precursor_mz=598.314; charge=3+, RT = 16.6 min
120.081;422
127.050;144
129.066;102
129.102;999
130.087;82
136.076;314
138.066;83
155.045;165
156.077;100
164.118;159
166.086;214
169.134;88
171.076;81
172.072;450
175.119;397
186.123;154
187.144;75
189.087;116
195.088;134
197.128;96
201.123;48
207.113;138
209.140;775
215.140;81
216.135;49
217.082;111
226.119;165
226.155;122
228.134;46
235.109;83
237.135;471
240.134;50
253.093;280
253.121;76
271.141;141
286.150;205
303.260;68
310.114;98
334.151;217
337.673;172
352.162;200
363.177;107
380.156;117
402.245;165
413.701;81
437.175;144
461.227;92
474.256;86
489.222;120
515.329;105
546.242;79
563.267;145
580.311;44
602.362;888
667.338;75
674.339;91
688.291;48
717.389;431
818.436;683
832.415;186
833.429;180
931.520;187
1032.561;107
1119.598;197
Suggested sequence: HVDHGKSTLTDSLVQR
ID confidence: 99%
Calculated mass: 1791.9228 Da
Intensity explained: 56%
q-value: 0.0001
Observed mass: 1791.920 Da
Specificity: one end was not made by the enzyme
Residues the ladder does not order: H1-V2, V14-Q15
Assigned peaks:
- 175.119: y1
- 402.245: y3
- 515.329: y4
- 602.362: y5
- 717.389: y6
- 818.436: y7
- 931.520: y8
- 1032.561: y9
- 1119.598: y10
- 237.135: b2
- 352.162: b3
- 489.222: b4
- 546.242: b5
- 674.339: b6
- 337.673: b6^2+
- 286.150: y2-17
- 334.151: b3-18
- 209.140: a2
- 461.227: a4
- 171.076: int. ST-18
- 186.123: int. GK
- 187.144: int. TL-28
- 189.087: int. ST
- 195.088: int. HG
- 197.128: int. TL-18
- 201.123: int. SL
- 215.140: int. TL
- 216.135: int. KS
- 217.082: int. TD
- 228.134: int. VQ
- 253.093: int. DH
- 310.114: int. DHG

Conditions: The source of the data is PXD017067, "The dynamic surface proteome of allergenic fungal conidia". Recorded for this sample: organism: Alternaria alternata; material: resting conidia. Proteins were proteolysed with trypsin. Acquisition was done on Q Exactive.